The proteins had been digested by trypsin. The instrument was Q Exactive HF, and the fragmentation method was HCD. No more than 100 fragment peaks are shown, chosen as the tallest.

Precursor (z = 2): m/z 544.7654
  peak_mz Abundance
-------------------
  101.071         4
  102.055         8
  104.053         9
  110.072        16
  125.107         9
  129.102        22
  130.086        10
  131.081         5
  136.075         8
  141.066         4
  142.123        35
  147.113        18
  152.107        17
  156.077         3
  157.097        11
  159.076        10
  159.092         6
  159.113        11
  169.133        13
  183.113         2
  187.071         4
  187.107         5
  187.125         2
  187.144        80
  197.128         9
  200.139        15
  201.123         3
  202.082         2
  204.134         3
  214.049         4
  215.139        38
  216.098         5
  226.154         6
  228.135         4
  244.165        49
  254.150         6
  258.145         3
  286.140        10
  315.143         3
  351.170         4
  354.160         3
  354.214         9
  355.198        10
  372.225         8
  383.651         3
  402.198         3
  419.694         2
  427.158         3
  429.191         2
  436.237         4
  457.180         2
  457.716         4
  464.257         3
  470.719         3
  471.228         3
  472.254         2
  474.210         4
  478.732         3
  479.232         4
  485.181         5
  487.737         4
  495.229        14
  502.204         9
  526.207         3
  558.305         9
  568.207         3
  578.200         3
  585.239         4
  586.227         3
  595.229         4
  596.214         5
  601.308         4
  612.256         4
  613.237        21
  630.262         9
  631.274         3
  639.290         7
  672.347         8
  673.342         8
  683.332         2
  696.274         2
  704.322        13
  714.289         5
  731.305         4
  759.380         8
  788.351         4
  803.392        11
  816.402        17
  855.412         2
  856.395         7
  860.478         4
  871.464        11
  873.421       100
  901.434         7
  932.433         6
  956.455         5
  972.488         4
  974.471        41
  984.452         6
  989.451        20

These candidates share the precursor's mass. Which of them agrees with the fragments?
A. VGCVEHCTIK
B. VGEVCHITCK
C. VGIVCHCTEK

Final answer: B, VGEVCHITCK. How many b and y ions match? 7 for A, 12 for B and 6 for C.

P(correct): 99%
Annotation:
m/z 147.113: y1
m/z 351.170: y3
m/z 464.257: y4
m/z 601.308: y5
m/z 704.322: y6
m/z 803.392: y7
m/z 402.198: y7^2
m/z 932.433: y8
m/z 989.451: y9
m/z 495.229: y9^2
m/z 157.097: b2
m/z 286.140: b3
m/z 130.086: y1-17
m/z 457.716: y8-18^2
m/z 129.102: a2
m/z 258.145: a3
m/z 102.055: immonium E
m/z 110.072: immonium H